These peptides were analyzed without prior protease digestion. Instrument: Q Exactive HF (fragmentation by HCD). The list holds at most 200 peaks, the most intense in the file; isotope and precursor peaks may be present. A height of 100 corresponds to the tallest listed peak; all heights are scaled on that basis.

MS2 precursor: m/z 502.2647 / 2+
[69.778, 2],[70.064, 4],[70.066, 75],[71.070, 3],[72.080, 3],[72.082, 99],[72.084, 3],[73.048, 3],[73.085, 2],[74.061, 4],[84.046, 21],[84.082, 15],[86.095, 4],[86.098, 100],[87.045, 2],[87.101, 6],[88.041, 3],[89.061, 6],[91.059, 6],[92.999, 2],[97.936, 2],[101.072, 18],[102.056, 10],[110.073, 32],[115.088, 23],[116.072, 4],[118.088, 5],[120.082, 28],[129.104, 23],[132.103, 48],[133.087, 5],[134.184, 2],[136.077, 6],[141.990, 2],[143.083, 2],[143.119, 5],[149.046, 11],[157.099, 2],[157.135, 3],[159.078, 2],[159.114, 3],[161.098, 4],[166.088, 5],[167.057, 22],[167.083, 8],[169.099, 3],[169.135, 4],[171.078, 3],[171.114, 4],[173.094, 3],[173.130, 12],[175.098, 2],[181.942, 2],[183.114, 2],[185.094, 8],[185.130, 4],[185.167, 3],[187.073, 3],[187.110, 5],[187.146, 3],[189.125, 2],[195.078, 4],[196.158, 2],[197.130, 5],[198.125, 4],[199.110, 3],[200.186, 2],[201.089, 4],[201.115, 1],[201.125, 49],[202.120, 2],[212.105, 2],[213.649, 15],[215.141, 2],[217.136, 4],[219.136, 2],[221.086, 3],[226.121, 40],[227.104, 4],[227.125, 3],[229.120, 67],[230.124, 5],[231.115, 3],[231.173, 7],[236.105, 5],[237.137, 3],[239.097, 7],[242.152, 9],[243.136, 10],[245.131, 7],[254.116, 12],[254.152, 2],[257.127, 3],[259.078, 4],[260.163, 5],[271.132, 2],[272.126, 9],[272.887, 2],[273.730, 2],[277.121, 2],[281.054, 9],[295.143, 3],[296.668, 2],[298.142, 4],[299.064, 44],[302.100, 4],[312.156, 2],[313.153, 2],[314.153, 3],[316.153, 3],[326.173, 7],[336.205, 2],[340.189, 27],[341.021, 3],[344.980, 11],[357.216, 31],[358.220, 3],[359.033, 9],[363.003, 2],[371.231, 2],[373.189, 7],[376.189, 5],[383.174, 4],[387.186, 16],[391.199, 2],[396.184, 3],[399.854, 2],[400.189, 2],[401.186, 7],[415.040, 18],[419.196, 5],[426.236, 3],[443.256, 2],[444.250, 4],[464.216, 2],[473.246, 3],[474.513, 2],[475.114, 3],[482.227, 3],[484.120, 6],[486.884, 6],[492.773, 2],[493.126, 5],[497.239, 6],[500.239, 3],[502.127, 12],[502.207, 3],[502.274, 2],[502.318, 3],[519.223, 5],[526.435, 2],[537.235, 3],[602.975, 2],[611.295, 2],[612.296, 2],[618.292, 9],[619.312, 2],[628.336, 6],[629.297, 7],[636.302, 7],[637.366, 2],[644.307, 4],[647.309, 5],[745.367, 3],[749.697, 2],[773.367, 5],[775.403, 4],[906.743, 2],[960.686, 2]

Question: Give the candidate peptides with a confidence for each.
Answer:
1. VEFPSSPQL (almost certain)

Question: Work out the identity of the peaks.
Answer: {"70.064": "imm(P)", "72.080": "imm(V)", "84.046": "imm(E-H2O)", "86.098": "imm(L/I)", "87.101": "imm(L/I) M+1", "101.072": "imm(Q)", "102.056": "imm(E)", "120.082": "imm(F)", "132.103": "y1", "201.125": "a2", "229.120": "b2", "230.124": "b2 M+1", "242.152": "y2-H2O", "243.136": "y2-NH3", "254.116": "int(PSS-H2O)", "260.163": "y2", "272.126": "int(PSS)", "295.143": "int(SPQ-H2O)", "313.153": "int(SPQ)", "340.189": "y3-NH3", "357.216": "y3", "358.220": "y3 M+1", "376.189": "b3", "400.189": "int(SSPQ)", "419.196": "int(FPSS)", "426.236": "y4-H2O", "444.250": "y4", "473.246": "b4", "497.239": "int(PSSPQ)", "619.312": "a6", "628.336": "y6", "629.297": "b6-H2O", "647.309": "b6", "775.403": "y7"}

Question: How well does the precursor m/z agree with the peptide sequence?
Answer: Calc. m/z 502.2584, error +12.6 ppm.

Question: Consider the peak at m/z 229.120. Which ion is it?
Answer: You are looking at b2 at m/z 229.120, which corresponds to the first 2 residues (VE), charge 1+.